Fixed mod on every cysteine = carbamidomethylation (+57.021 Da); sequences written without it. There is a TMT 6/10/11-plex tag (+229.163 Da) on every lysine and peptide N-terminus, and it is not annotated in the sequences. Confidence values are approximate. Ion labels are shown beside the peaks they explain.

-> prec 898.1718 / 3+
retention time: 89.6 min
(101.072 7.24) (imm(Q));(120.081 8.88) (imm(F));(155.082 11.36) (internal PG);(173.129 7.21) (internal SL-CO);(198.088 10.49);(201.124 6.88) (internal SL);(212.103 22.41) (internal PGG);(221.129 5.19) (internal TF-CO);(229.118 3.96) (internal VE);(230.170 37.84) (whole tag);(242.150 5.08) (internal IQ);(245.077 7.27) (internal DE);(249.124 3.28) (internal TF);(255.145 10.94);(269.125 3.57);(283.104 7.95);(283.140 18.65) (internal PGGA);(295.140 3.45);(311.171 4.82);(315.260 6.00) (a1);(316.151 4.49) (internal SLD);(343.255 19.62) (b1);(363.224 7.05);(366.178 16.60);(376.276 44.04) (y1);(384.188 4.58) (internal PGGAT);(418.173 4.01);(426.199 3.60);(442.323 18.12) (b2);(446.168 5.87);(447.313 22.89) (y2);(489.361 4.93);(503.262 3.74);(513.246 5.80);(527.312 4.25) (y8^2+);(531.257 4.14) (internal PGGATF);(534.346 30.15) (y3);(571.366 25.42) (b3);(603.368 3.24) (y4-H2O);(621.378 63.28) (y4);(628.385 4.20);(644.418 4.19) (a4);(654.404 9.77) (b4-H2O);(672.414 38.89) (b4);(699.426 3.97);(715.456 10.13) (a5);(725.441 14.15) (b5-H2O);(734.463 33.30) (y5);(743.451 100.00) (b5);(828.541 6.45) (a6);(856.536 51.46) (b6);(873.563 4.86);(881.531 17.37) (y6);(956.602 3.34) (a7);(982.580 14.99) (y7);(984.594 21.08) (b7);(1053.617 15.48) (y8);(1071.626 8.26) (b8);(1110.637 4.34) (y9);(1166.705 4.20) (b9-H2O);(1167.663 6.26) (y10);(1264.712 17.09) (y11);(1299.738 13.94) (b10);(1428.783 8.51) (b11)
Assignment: LVETAIQSLDEPGGATFLSSAK
P(correct): 99%
Modified residues: only the fixed ones
Error: +7.4 ppm
Bond coverage: 20 of 21
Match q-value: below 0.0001
Source protein: E3 ubiquitin-protein ligase TRIM63 (Trim63, Q38HM4)
Position in protein: 259-280

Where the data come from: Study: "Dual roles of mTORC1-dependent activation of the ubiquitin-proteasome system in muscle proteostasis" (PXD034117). The specimen is from Mus musculus. Conditions of this sample: material: skeletal muscle. The proteins had been digested by trypsin. Instrument of acquisition: Q Exactive HF.